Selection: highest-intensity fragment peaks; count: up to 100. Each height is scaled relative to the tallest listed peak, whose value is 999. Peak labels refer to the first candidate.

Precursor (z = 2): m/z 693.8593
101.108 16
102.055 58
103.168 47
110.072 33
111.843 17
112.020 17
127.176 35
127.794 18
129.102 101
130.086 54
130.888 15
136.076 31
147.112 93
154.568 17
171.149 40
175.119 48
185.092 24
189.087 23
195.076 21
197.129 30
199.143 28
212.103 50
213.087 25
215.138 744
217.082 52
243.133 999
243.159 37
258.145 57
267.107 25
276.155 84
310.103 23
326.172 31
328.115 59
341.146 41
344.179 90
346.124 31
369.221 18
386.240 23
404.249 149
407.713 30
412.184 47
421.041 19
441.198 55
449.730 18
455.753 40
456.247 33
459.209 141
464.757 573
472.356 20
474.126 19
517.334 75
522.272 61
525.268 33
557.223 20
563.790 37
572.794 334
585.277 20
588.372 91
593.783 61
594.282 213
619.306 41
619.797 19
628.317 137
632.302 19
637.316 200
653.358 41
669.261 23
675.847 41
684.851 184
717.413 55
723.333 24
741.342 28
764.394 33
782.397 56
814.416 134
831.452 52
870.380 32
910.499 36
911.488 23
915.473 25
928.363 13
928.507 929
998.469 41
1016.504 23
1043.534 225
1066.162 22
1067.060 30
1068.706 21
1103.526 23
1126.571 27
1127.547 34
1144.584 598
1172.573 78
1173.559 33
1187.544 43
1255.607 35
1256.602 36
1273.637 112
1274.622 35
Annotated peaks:
- y_1 +K, 147.11
- y_2 +E, 276.16
- y_3 +K, 404.25
- y_4 +L, 517.33
- y_5 +A, 588.37
- y_6 +E, 717.41
- y_7 +N, 831.45
- y_8 +P, 928.51
- y_8++, 464.76
- y_9 +D, 1043.53
- y_9++, 522.27
- y_10 +T, 1144.58
- y_10++, 572.79
- y_11 +E, 1273.64
- y_11++, 637.32
- b_2 +IE, 243.13
- b_3 +T, 344.18
- b_4 +D, 459.21
- b_8, 870.38
- y_1-H2O, 129.10
- y_1-NH3, 130.09
- y_2-H2O, 258.15
- y_3-H2O, 386.24
- y_7-NH3++, 407.71
- y_8-H2O, 910.50
- y_8-NH3, 911.49
- y_8-H2O++, 455.75
- y_8-NH3++, 456.25
- y_10-H2O, 1126.57
- y_10-NH3, 1127.55
- y_10-H2O++, 563.79
- y_11-H2O, 1255.61
- y_11-NH3, 1256.60
- y_11-H2O++, 628.32
- b_3-H2O, 326.17
- b_4-H2O, 441.20
- a_2, 215.14
- p-H2O++, 684.85
- int DP-CO, 185.09
- int TD-CO, 189.09
- int PN, 212.10
- int DP, 213.09
- int TD, 217.08
- int ETD-H2O, 328.12
- int PNE, 341.15
- int ETD, 346.12
- int PNEA, 412.18
- int PNEAL, 525.27
- int PNEALK, 653.36
- immonium K, 101.11
- immonium E, 102.06
Peptide matches: {"IETDPNEALKEK": 0.99}
Modified residues: none | Chemical formula: C59H99N15O23 | Mass error: +0.2 ppm | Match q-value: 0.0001 | Precursor neutral mass: 1385.704 Da

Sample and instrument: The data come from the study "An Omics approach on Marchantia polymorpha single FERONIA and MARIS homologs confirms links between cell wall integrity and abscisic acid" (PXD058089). The sample was taken from Marchantia polymorpha. Recorded for this sample: run type: fraction series; material: thallus with rhizoids; pooled conditions: Tak-1, Tak-2, Mpfer-1, Mpmri-1; extract: strong cation exchange fractionation; fraction: SCX fraction 5. Cleavage enzyme: trypsin. Mass spectrometer: Q Exactive Plus. Fragmentation method: HCD.